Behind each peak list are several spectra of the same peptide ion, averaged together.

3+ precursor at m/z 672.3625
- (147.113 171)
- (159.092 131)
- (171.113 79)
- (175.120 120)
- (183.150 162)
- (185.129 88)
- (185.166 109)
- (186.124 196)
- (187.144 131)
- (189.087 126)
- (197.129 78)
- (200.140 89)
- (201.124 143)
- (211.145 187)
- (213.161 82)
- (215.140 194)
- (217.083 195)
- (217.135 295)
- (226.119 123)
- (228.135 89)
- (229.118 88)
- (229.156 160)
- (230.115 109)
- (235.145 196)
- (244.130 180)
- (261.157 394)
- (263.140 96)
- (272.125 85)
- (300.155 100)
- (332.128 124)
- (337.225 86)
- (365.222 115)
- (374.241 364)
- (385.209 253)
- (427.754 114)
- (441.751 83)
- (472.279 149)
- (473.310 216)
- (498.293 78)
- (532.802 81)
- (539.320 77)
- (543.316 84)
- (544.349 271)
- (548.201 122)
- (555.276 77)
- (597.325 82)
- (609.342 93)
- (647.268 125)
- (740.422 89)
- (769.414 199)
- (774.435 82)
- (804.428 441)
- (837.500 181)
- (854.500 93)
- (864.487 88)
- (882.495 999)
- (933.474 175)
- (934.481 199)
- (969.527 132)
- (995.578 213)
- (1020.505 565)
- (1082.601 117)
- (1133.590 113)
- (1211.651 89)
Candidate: LTEKAEPLISEMEAVINK
Confidence in the match: secure, 98%
Calculated mass: 2014.0656 Da | Protein match: Transcriptional regulator SlyA (slyA, P0A8W2) | Residues: 92-109 | Organism: Escherichia coli | Stretches of unproven order: L1-T2, E3-K4, E6-P7, M12-E13
Assignments: b8+ at 882.50, y9+ at 1020.51, y7+ at 804.43, y2+ at 261.16, y3+ at 374.24, y5+ at 544.35, b7++ at 385.21, y4+ at 473.31, b9+ at 995.58, b7+ at 769.41, y8+ 13C at 934.48, internal SE at 217.08, b2+ at 215.14, internal PL at 211.15, y2-NH3+ at 244.13, y8+ at 933.47, y1+ at 147.11, internal PL-CO at 183.15, b4+ at 472.28, internal IS at 201.12, a2+ at 187.14, internal SE-CO at 189.09, internal MEA at 332.13, y10+ at 1133.59, internal VI-CO at 185.17, internal EAV at 300.16, a8+ at 854.50, b11+ at 1211.65, internal KA at 200.14, internal IN at 228.14, b8-H2O+ at 864.49, b5+ at 543.32, b8++ at 441.75, internal VI at 213.16, b11-H2O++ at 597.33, b10-H2O++ at 532.80, internal AV at 171.11, b2-H2O+ at 197.13, b9++ at 498.29

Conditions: Sample source (organism): Escherichia coli. Fragmentation method: HCD.